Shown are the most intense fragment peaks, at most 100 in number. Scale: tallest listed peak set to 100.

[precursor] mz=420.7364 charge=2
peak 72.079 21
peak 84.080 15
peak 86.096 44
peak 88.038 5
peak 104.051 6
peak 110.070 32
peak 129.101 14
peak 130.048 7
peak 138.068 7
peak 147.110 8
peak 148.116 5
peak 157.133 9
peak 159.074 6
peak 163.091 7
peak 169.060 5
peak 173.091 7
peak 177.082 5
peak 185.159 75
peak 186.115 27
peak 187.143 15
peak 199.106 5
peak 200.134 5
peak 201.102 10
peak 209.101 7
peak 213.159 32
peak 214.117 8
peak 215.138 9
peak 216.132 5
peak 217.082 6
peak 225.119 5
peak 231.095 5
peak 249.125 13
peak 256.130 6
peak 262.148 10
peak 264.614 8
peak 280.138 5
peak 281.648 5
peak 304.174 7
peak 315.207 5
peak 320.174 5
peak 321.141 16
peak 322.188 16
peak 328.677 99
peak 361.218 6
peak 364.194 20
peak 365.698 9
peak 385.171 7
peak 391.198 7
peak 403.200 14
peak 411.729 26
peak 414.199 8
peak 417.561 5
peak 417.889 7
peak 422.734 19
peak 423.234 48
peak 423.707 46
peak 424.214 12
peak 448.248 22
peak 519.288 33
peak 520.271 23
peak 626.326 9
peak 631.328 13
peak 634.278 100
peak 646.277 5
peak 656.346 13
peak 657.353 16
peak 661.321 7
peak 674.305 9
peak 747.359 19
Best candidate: LAHASVSR
Match probability: 99%
Formula: C35H61N13O11; Calculated mass: 839.4613 Da; Precursor mass error: -3.7 ppm; Intensity explained: 32%; Backbone bonds with an ion: 6 of 7; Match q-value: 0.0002; Protein: Small ribosomal subunit protein uS3 (rpsC, G4STL2); Position in protein: 47-54; Taxon: Methylotuvimicrobium alcaliphilum; Precursor neutral mass: 839.458 Da; Order taken from the database: S7-R8
Marked peaks: y2 = 262.148, y3 = 361.218, y4 = 448.248, y5 = 519.288, y6 = 656.346, y6^2 = 328.677, y7^2 = 364.194, b3 = 322.188, b3-H2O = 304.174, a2 = 157.133, precursor-H2O^2 = 411.729, int(AHA) = 280.138, imm. V = 72.079, imm. L/I = 86.096, imm. H = 110.070

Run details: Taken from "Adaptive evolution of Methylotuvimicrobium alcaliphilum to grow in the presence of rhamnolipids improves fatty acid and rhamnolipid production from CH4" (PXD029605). Sampled organism(s): Methylotuvimicrobium alcaliphilum 20Z. The sample: material: cells; medium: Pi medium with methane. Proteolysis was carried out with trypsin. MS/MS acquired on 6550 iFunnel Q-TOF LC/MS.